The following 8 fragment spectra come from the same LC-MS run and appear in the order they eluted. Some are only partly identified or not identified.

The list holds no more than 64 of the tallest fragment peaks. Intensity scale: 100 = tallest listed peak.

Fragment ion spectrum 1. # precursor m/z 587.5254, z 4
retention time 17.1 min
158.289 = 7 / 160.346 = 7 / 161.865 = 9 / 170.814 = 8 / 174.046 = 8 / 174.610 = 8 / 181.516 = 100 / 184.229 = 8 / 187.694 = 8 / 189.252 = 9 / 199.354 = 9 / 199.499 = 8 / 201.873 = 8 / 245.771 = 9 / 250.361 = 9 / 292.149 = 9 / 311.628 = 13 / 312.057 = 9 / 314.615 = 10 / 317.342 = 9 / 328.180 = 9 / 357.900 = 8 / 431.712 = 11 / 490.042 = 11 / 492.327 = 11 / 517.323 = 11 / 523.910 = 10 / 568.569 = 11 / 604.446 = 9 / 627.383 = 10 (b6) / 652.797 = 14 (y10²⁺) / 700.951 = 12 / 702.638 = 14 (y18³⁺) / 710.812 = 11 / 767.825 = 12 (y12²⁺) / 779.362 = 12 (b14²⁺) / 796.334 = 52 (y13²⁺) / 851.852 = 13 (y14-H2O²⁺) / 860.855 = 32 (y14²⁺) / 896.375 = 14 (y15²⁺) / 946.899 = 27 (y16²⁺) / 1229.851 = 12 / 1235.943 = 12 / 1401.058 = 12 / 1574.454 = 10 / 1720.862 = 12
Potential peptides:
1. LKNVTAEGDDERNDFEETHK - high
Bonds covered: 8 of 19

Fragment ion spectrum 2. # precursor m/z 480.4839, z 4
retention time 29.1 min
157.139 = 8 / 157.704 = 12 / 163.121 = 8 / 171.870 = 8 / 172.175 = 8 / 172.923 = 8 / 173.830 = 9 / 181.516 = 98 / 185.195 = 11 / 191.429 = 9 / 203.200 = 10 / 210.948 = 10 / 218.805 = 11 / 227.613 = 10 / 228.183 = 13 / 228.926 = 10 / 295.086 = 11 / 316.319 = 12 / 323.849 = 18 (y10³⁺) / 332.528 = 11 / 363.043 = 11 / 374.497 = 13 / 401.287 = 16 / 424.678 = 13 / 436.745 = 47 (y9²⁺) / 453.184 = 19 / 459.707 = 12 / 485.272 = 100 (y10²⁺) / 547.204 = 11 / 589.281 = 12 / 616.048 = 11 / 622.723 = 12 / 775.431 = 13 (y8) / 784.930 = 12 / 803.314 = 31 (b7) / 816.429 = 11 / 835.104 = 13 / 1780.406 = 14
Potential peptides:
1. SAHMDFNFPPKEGSGVAK - low

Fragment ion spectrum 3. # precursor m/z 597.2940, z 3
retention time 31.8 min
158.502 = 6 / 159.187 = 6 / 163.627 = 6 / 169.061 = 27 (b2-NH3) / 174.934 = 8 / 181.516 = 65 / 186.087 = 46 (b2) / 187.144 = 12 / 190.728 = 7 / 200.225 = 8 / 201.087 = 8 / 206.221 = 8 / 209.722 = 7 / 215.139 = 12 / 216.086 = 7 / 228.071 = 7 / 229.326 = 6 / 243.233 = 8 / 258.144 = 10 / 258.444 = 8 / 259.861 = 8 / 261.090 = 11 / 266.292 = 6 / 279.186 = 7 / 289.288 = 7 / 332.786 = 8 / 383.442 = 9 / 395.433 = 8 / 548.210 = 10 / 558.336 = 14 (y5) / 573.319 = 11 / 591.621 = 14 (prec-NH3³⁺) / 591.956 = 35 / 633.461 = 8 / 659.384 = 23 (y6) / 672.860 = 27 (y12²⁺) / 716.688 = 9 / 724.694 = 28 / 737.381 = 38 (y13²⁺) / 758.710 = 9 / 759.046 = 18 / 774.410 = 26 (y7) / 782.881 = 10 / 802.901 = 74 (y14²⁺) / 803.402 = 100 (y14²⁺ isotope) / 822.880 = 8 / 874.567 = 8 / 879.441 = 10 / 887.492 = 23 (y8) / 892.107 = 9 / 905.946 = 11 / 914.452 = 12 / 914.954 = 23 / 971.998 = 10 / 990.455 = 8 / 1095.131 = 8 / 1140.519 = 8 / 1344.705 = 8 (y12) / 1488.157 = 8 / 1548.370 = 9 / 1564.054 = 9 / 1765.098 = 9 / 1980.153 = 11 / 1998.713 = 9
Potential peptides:
1. GQMEAEEKLDTGNVLR - high
Bonds covered: 7 of 15

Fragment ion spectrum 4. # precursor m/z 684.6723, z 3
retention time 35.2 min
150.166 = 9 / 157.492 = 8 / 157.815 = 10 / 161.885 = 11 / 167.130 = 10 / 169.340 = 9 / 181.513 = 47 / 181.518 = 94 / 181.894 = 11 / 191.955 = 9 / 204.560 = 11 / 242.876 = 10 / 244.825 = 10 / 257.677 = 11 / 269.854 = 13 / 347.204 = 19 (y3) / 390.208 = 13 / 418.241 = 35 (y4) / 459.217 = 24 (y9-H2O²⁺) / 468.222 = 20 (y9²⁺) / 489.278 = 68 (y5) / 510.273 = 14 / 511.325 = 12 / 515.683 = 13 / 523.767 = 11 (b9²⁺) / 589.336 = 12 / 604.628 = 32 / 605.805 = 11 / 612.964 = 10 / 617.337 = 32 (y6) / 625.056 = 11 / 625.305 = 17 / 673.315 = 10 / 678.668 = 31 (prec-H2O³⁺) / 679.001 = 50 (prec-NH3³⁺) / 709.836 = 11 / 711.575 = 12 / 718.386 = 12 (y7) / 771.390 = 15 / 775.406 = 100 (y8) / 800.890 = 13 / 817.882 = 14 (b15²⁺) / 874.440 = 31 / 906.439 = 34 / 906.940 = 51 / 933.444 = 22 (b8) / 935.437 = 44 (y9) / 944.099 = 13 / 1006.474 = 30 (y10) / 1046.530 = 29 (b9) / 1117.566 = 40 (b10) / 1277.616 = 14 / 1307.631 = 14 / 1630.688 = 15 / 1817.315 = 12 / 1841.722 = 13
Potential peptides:
1. STFPHTVYLAC[Carbamidomethyl]GTQAATAR - very high
Bonds covered: 9 of 18

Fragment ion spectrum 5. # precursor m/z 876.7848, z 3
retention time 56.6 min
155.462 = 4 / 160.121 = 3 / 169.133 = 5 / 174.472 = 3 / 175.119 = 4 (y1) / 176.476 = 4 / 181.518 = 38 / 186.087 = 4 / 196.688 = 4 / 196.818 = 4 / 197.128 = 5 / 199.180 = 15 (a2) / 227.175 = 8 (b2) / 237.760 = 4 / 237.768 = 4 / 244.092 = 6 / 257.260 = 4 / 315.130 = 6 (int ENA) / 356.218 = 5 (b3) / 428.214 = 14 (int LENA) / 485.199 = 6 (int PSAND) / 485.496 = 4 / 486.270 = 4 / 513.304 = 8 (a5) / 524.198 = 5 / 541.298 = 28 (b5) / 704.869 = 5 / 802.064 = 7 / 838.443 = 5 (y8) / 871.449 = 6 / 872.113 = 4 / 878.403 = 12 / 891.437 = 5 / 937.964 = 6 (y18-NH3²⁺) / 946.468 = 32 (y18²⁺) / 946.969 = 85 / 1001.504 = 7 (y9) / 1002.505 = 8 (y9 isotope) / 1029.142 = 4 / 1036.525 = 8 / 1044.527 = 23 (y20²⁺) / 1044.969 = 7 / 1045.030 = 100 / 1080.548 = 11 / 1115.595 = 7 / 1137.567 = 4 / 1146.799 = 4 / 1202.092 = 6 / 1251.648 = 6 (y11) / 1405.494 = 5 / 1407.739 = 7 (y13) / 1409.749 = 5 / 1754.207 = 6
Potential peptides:
1. LLENAPVPSANDGVHLYGTSFATVR - high
Bonds covered: 9 of 24

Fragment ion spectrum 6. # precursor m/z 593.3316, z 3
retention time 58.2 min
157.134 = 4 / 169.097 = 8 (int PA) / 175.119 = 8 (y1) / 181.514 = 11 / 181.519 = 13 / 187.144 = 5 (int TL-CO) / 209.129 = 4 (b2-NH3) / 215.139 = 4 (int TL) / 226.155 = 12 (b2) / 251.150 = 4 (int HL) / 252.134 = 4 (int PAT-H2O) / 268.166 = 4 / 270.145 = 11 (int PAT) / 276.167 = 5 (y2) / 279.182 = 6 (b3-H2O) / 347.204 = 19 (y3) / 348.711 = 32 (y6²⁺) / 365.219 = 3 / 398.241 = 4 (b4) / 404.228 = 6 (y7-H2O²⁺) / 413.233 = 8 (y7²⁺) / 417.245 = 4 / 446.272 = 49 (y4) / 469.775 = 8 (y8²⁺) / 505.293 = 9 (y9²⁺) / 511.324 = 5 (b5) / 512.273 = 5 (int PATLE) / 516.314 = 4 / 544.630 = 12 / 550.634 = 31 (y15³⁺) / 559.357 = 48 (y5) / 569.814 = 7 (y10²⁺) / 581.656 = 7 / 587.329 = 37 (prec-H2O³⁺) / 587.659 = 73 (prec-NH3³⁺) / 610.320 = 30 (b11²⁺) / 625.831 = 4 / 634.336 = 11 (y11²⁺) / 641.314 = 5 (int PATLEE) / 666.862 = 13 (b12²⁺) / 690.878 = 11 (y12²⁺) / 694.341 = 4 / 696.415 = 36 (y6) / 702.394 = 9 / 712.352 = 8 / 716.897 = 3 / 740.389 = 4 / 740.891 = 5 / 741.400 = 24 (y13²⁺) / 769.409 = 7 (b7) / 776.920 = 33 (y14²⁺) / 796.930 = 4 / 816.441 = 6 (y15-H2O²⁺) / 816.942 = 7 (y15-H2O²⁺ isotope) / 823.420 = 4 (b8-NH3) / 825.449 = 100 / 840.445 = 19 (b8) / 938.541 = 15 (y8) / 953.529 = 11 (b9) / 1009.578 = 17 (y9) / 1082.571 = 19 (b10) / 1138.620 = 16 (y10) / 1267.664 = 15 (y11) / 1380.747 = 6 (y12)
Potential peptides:
1. KPATLEEAIEHLVATR - very high
Bonds covered: 15 of 15

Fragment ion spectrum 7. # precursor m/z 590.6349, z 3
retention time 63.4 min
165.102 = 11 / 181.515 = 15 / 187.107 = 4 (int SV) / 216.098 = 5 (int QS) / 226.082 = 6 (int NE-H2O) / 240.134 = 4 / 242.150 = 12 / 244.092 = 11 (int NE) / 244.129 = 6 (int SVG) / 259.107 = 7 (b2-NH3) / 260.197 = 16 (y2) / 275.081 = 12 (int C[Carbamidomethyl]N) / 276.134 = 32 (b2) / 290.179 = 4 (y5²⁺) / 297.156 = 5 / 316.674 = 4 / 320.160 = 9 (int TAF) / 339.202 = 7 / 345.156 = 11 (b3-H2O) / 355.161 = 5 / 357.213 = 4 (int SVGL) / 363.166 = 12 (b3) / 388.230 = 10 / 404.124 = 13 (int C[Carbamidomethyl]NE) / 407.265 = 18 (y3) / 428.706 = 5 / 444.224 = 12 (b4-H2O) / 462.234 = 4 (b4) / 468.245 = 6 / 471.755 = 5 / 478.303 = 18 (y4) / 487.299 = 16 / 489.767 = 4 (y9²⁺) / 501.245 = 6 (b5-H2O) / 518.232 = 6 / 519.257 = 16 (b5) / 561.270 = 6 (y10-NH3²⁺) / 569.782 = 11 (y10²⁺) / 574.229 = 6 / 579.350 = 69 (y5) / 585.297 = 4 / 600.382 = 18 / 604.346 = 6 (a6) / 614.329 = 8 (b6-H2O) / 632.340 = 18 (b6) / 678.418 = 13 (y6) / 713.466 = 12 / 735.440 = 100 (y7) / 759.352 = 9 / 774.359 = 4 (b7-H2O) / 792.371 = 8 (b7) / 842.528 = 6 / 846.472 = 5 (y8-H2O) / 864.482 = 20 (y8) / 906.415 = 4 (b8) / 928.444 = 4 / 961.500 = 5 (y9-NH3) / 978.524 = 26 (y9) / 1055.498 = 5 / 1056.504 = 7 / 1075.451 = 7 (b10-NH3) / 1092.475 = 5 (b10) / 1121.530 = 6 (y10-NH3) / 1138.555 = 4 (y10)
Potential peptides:
1. FQSVGLC[Carbamidomethyl]NEGVTAFLK - very high
Bonds covered: 13 of 15

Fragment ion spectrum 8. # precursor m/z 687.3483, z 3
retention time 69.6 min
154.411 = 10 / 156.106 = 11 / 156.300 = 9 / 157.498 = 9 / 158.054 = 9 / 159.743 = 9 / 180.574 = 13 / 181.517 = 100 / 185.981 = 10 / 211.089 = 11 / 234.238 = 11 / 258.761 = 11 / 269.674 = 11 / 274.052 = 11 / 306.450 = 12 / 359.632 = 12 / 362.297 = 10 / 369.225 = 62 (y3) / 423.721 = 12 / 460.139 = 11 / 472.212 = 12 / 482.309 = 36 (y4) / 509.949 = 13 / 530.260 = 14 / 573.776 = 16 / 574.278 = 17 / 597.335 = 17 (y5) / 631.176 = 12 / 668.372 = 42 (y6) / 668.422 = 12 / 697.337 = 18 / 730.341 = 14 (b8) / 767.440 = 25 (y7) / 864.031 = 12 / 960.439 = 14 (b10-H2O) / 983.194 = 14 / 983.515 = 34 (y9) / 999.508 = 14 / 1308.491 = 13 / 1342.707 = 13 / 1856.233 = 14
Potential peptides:
1. QSGGTALDFTVSEVADLPPR - high
Bonds covered: 7 of 19

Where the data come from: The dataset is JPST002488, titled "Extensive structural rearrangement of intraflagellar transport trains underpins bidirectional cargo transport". The origin of the sample is Chlamydomonas reinhardtii. The sample: strain: CC-4422 (dhc1b-3, mt+); genotype: dhc1b-3 temperature-sensitive dynein-2 heavy chain mutant; material: cilia; treatment: 34 °C for 10 hours, in situ DSSO cross-linking; medium: Tris-acetate-phosphate (TAP); extract: DSSO cross-linked peptides, size exclusion chromatography fraction; fraction: SEC C4. Proteolysis: trypsin. Data were collected on Orbitrap Eclipse.